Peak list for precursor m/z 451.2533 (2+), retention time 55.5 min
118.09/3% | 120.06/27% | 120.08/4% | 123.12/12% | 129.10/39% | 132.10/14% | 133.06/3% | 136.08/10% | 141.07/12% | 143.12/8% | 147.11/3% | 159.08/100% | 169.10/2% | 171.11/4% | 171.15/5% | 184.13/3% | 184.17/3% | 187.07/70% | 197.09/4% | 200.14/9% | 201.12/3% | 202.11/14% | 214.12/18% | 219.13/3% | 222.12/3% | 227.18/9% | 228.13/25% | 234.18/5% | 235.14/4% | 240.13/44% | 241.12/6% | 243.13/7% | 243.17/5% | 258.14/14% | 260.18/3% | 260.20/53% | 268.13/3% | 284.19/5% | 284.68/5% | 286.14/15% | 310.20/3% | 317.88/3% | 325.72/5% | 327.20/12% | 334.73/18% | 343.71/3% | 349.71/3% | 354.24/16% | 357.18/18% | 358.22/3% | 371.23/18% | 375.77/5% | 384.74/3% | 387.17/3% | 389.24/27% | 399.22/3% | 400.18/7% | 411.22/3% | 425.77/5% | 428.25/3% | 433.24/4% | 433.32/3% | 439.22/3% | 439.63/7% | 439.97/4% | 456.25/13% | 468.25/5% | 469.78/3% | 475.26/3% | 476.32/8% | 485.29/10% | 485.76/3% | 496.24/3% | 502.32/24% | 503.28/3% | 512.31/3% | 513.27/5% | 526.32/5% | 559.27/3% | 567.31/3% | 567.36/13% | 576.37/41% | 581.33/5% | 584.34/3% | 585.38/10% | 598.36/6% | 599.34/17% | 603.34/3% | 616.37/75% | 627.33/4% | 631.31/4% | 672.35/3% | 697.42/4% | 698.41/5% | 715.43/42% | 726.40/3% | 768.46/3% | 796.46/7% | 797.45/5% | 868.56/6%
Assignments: 132.10: y(1); 143.12: internal AV-CO; 159.08: a(2); 171.11: internal AV; 187.07: b(2); 200.14: internal NL-CO; 214.12: internal VN; 228.13: internal NL; 243.13: internal LE; 243.17: y(2)-NH3; 258.14: a(3); 260.20: y(2); 268.13: b(3)-H2O; 286.14: b(3); 327.20: internal VNL; 349.71: y(6)-NH3^2+; 357.18: internal NLE; 358.22: y(6)^2+; 371.23: y(3)-H2O; 384.74: y(7)-H2O^2+; 389.24: y(3); 400.18: b(4); 456.25: internal VNLE; 496.24: b(5)-NH3; 502.32: y(4); 513.27: b(5); 598.36: y(5)-H2O; 599.34: y(5)-NH3; 616.37: y(5); 697.42: y(6)-H2O; 698.41: y(6)-NH3; 715.43: y(6); 768.46: y(7)-H2O
Best match: DAVNLEKI, 99%
Monoisotopic mass: 900.4916 Da | Cleavages seen: 6 of 7 | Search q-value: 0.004 | Source protein: Serine/threonine-protein kinase SIK2 (SIK2, Q9H0K1) | Taxon: Homo sapiens | Measured neutral mass: 900.492 Da | Residues whose order the peaks leave open: D1-A2

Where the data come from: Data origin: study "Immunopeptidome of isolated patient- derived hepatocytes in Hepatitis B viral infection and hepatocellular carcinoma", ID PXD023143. Sample organism: Homo sapiens. Conditions of this sample: extract: HLA-I bound peptides (immunoprecipitation). No protease was used to prepare these peptides. How were the spectra acquired? On Orbitrap Fusion Lumos, using HCD.